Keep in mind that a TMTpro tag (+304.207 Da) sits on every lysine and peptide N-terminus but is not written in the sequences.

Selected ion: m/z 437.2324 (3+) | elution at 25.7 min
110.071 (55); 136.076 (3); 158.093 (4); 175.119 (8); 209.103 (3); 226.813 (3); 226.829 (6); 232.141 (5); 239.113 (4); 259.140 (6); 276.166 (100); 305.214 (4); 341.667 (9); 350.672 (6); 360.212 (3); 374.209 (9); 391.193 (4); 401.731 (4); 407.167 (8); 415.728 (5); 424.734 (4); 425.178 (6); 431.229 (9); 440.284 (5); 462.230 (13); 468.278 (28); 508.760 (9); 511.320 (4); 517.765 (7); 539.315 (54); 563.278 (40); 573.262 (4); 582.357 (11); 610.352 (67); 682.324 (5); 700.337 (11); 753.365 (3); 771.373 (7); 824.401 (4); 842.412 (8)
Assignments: 175.119 y1 +R, 276.166 y2 +T, 391.193 y3 +D, 462.230 y4 +A, 563.278 y5 +T, 700.337 y6 +H, 350.672 y6^2+, 771.373 y7 +A, 842.412 y8 +A, 468.278 b1 +Y, 539.315 b2 +A, 610.352 b3 +A, 374.209 b4^2+ +H, 424.734 b5^2+ +T, 517.765 b7^2+ +AD, 158.093 y1-17, 259.140 y2-17, 682.324 y6-18, 341.667 y6-18^2+, 753.365 y7-18, 824.401 y8-18, 415.728 b5-18^2+, 508.760 b7-18^2+, 440.284 a1, 511.320 a2, 582.357 a3, 431.229 precursor-18^3+, 209.103 internal AH, 239.113 internal HT, 425.178 internal HTAD, 110.071 Imm-H, 136.076 Imm-Y, 305.214 cleaved tag
Best hit: YAAHTADTR
P(correct): 99%
Molecular formula: C50[13C]7H89N15[15N]2O18
Monoisotopic mass: 1308.6747 Da
Precursor error: +0.5 ppm
Matched intensity: 94%
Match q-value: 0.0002
Measured neutral mass: 1308.675 Da
Stretches of unproven order: none

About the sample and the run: Digestion: trypsin. Spectrometer: Orbitrap Fusion Lumos.